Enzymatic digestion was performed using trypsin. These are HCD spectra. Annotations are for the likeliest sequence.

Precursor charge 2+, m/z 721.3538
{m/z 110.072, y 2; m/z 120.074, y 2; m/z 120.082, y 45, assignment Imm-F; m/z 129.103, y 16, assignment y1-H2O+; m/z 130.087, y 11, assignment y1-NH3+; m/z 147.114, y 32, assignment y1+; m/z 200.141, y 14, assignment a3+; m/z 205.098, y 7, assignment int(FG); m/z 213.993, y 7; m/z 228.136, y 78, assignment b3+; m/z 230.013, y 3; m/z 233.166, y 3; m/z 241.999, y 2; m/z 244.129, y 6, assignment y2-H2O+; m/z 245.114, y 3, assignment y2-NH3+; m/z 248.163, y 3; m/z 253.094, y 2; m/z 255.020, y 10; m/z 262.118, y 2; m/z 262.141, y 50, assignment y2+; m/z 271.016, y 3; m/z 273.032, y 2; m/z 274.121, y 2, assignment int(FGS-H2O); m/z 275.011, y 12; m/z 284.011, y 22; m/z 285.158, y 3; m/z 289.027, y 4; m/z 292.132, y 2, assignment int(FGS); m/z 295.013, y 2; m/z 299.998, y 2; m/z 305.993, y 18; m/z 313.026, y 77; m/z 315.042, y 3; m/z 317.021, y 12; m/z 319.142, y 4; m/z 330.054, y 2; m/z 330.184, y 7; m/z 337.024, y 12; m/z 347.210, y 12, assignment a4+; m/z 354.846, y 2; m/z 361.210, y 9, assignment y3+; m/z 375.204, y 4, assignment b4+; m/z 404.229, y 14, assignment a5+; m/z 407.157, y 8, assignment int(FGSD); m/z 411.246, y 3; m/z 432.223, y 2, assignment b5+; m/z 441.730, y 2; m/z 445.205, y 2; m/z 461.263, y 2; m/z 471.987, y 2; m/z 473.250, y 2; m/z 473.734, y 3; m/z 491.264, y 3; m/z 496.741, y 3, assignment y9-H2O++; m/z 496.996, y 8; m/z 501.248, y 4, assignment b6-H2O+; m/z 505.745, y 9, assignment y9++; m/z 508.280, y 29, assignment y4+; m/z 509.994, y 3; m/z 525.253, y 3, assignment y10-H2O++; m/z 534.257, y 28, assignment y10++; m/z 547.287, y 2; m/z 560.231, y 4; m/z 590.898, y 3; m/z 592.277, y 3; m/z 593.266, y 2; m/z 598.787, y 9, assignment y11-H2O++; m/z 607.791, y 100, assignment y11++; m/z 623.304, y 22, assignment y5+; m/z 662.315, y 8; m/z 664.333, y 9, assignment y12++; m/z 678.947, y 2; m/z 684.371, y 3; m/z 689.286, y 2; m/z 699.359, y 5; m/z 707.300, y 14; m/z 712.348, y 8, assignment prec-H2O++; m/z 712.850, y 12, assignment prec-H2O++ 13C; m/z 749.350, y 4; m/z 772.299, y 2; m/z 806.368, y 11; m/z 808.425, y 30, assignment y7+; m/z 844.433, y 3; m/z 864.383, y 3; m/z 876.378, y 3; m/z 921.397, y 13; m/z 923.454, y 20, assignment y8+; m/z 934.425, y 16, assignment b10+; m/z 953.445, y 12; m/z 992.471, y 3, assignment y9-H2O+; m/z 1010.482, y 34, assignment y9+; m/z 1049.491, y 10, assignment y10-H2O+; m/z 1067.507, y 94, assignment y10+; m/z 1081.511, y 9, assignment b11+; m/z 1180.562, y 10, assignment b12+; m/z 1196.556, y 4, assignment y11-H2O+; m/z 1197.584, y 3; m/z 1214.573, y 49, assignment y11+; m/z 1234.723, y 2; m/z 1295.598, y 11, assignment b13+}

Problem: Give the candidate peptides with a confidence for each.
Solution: GGIFGSDGKDFVDK (confidence 99%)

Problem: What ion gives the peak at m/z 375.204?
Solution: m/z 375.204 is identified as b4+, representing the first 4 residues (GGIF), charge 1+.

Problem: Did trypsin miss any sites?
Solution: 1, namely after K9.